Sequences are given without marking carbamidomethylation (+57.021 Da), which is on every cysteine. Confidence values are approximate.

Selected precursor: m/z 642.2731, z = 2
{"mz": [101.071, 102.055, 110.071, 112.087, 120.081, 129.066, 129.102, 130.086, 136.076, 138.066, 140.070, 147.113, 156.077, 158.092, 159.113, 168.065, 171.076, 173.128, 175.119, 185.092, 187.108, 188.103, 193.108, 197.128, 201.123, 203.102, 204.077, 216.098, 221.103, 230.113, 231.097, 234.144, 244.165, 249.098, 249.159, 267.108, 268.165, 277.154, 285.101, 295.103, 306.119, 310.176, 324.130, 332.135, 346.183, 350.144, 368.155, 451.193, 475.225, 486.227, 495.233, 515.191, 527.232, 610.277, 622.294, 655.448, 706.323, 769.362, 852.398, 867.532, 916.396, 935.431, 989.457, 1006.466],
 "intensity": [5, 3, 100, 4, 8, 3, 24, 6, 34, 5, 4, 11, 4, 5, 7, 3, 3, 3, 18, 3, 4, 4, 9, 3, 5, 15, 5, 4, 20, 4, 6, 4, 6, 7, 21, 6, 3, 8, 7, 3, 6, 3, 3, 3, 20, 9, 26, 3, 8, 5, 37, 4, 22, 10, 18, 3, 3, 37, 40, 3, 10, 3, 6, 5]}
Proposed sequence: TEHM[Oxidation]FFEGNR
Estimated confidence: 0.90
Also possible: none in contention
Modifications: oxidation on M4 | Molecular formula: C55H78N16O18S | Monoisotopic mass: 1282.5401 Da | Precursor mass error: -6.6 ppm | Bonds covered: 7 of 9 | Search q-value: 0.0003 | Measured neutral mass: 1282.532 Da
Fragment assignments:
175.119 y1
346.183 y3
475.225 y4
622.294 y5
769.362 y6
916.396 y7
527.232 y8(2+)
231.097 b2
368.155 b3
515.191 b4
158.092 y1-NH3
852.398 y7-CH4SO
989.457 y8-CH4SO
495.233 y8-CH4SO(2+)
350.144 b3-H2O
451.193 b4-CH4SO
203.102 a2
610.277 precursor-CH4SO(2+)
249.098 EH-H2O internal
267.108 EH internal
285.101 HM[Oxidation] internal
102.055 imm(E)
110.071 imm(H)
112.087 imm(R-NH3)
120.081 imm(F)

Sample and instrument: Protease for the digest: trypsin. MS/MS on Q Exactive, fragmentation by HCD.